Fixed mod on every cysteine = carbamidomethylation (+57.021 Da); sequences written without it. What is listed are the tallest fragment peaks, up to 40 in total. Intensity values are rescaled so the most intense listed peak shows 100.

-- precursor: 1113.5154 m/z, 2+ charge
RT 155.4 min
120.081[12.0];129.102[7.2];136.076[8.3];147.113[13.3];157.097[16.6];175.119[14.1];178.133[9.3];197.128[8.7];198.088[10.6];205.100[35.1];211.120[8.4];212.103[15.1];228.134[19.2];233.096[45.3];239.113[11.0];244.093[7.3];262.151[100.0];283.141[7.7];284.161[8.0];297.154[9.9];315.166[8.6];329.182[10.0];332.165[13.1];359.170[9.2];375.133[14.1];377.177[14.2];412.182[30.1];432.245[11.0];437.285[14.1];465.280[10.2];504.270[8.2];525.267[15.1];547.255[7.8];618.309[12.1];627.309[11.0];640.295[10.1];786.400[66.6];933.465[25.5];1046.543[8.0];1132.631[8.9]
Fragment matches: 147.113 is y1, 504.270 is y4, 618.309 is y5, 786.400 is y7, 933.465 is y8, 233.096 is b2, 332.165 is b3, 547.255 is b5, 129.102 is y1-H2O, 205.100 is a2, 283.141 is internal PAN, 297.154 is internal VQS-H2O, 315.166 is internal VQS, 329.182 is internal QSI, 375.133 is internal MQD, 412.182 is internal PANE, 525.267 is internal PANEI, 640.295 is internal PANEID, 120.081 is immonium F
Peptide candidates:
#1 TMVQSIMQDMQFPANEIDK (good, 90%)
Molecular formula: C94H152N24O32S3
Monoisotopic mass: 2225.0167 Da
Mass error: -0.2 ppm
From protein: Negative modulator of initiation of replication (seqA, B4ESN7)
Location: 160-178
Order not shown by the fragments: T1-M2, Q4-S5, I6-Q11, P13-A14, E16-D18

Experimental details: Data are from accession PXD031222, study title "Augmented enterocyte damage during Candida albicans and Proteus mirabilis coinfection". Species in the dataset: Candida albicans and Proteus mirabilis HI4320. Sample conditions: strain: HI4320; medium: KBM cell culture medium; treatment: none (unconditioned medium); time: 5 h. Proteins were subjected to digestion with trypsin. The mass spectrometer was Q Exactive HF.